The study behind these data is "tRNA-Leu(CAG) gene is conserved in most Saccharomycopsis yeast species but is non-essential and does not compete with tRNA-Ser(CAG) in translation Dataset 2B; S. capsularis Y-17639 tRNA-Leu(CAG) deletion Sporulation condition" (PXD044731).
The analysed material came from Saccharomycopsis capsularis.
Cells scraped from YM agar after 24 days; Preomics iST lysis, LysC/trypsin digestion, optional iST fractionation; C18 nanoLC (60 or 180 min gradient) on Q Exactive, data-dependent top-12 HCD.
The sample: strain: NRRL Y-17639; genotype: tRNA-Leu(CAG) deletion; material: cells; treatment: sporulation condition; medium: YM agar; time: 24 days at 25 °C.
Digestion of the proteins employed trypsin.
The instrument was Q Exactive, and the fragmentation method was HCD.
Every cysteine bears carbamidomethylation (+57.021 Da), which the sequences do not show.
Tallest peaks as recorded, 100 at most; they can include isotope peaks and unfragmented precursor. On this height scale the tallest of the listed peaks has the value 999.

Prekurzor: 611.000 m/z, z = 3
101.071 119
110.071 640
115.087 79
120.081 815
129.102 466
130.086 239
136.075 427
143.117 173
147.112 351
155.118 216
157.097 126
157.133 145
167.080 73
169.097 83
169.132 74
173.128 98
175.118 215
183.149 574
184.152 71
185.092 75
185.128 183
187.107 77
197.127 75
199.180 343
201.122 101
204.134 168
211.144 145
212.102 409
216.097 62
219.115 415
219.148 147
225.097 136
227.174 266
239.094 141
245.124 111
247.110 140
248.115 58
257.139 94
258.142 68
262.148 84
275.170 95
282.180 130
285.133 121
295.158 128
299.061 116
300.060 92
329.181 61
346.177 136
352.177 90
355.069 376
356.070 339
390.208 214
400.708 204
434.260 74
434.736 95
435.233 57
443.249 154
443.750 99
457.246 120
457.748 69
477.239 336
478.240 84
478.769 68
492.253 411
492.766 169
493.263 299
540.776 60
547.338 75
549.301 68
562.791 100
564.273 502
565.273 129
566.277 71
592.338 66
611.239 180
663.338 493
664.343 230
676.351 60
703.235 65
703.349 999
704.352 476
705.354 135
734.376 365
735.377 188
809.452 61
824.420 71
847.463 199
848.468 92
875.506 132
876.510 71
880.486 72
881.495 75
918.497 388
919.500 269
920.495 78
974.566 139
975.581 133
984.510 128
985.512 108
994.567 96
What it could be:
  HSGPLPNPIALAVSSGASR (secure)
Modifications: none
Calculated mass: 1829.9748 Da
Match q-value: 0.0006
Protein: Mrn1 protein (DASC09_054870, A0AAV5QTA2)
Neutral mass: 1829.978 Da
Marked peaks: 110.071 (imm. H); 175.118 (y1); 216.097 (internal SGA); 225.097 (b2); 245.124 (y2-NH3); 258.142 (internal AVS); 262.148 (y2); 282.180 (internal PIA); 295.158 (b6++); 352.177 (b7++); 390.208 (y4); 400.708 (b8++); 457.246 (b9++); 457.748 (b9++ 13C); 477.239 (y5); 478.240 (y5 13C); 492.253 (b5); 492.766 (b10++); 549.301 (b11++); 564.273 (y6); 565.273 (y6 13C); 566.277 (y6 13C2); 663.338 (y7); 664.343 (y7 13C); 703.349 (b7); 704.352 (b7 13C); 705.354 (b7 13C2); 734.376 (y8); 735.377 (y8 13C); 847.463 (y9); 848.468 (y9 13C); 918.497 (y10); 919.500 (y10 13C); 920.495 (y10 13C2); 984.510 (b10); 985.512 (b10 13C)